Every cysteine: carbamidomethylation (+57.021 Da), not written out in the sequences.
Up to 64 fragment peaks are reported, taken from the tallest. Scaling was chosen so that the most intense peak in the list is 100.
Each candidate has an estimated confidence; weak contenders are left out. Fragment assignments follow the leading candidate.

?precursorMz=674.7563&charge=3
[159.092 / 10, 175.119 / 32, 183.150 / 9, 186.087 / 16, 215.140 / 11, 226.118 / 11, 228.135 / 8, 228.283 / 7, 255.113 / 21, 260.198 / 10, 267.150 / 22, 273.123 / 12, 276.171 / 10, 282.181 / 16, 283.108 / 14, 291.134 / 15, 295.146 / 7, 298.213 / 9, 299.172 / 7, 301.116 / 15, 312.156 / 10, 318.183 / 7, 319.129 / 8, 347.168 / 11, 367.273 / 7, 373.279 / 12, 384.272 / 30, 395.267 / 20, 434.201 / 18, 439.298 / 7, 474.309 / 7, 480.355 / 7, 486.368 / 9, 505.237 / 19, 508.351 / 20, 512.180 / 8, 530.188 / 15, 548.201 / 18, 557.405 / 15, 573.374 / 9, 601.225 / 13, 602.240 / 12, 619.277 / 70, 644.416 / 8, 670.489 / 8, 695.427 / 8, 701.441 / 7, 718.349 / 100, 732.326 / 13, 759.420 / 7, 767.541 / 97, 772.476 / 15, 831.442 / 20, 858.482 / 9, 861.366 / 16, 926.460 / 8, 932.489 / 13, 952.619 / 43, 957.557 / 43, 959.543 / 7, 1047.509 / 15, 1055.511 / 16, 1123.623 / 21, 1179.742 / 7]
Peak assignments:
- y2, 260.198
- y3, 373.279
- y4, 486.368
- y5, 557.405
- y6, 670.489
- y7, 767.541
- y7++, 384.272
- y9, 952.619
- y12, 1179.742
- b2, 276.171
- b4, 474.309
- b5, 573.374
- b6, 644.416
- b7, 701.441
- b8, 772.476
- b11, 957.557
- internal-AGG, 186.087
- internal-VAG, 228.135
- internal-PLA, 282.181
- internal-VVV, 298.213
- internal-IGQ, 299.172
- internal-PLAL, 395.267
- internal-PLALL, 508.351
Hits:
1) FKVVVAGAAGGIGQPLALLLK 99%
Modifications: none
Monoisotopic mass: 2021.2401 Da
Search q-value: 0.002
Organism: Bombyx mori
Precursor neutral mass: 2021.247 Da

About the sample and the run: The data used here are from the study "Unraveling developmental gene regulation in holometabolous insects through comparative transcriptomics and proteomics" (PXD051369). Sample origin: Bombyx mori. Conditions of this sample: material: whole animal; time: pupa, day 3 post-pupation; stage: pupa. The proteins underwent trypsin digestion. Instrument and fragmentation method: Orbitrap Exploris 480, HCD.